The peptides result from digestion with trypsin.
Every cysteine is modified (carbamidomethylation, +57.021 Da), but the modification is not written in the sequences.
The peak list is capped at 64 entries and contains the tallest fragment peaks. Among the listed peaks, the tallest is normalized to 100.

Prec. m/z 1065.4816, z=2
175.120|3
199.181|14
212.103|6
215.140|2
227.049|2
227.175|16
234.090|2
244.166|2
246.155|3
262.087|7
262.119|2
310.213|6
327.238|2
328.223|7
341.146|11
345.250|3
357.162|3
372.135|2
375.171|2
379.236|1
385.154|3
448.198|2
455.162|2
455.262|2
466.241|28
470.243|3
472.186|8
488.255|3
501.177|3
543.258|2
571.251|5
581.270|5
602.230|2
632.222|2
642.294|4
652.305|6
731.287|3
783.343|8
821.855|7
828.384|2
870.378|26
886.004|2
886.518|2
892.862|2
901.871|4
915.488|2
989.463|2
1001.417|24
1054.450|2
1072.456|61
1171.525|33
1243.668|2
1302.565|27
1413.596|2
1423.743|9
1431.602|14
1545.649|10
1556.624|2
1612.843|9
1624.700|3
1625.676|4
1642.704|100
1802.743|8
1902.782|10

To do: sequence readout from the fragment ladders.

Charge 2+ and m/z 1065.4816 put the neutral mass of the precursor at 2128.949 Da.

y series, C-terminal residue first, counted from water plus a proton (19.018):
y1 175.120: +156.102 = R
y2 246.155: +71.035 = A
y4 466.241: +220.086 = possibly G + Y (order not shown)
y5 581.270: +115.029 = D
y6 652.305: +71.035 = A
y7 783.343: +131.038 = M
y8 870.378: +87.035 = S
y9 1001.417: +131.039 = M
y10 1072.456: +71.039 = A
y11 1171.525: +99.069 = V
y12 1302.565: +131.040 = M
y13 1431.602: +129.037 = E
y14 1545.649: +114.047 = N
y15 1642.704: +97.055 = P
y16 1802.743: +160.039 = C(+57.02)
Between the last y ion and the whole peptide (MH+): 327.21 = unidentified residues

b ladder (N-terminus first), start = proton (1.007):
b2 227.175: +226.168 = a gap consistent with L/I + L/I
b3 328.223: +101.048 = T
b4 488.255: +160.032 = C(+57.02)

So far the sequence reads <226.168>TCPNEMVAMSMAD<220.086>AR, with masses in place of the unread parts.

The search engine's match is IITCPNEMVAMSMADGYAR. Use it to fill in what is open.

II accounts for the 226.168 gap (calc. 226.168).
GY accounts for the 220.086 gap (calc. 220.085).
Peptide mass: 2128.941 Da (calculated).

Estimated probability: 99%
Fragment matches: y1 = 175.120, a2 = 199.181, int. PN = 212.103, int. IT = 215.140, b2 = 227.175, int. TC-CO = 234.090, y2 = 246.155, int. TC = 262.087, b3-H2O = 310.213, b3 = 328.223, int. PNE = 341.146, int. ITC-H2O = 357.162, int. CPN = 372.135, int. ITC = 375.171, y4 = 466.241, b4-H2O = 470.243, int. PNEM = 472.186, b4 = 488.255, int. CPNE = 501.177, int. PNEMV = 571.251, y5 = 581.270, int. PNEMVA = 642.294, y6 = 652.305, y7 = 783.343, y15^2+ = 821.855, y8 = 870.378, y16-H2O^2+ = 892.862, y16^2+ = 901.871, y9 = 1001.417, y10-H2O = 1054.450, y10 = 1072.456, y11 = 1171.525, y12 = 1302.565, y13-H2O = 1413.596, y13 = 1431.602, y14 = 1545.649, y15-H2O = 1624.700, y15-NH3 = 1625.676, y15 = 1642.704, y16 = 1802.743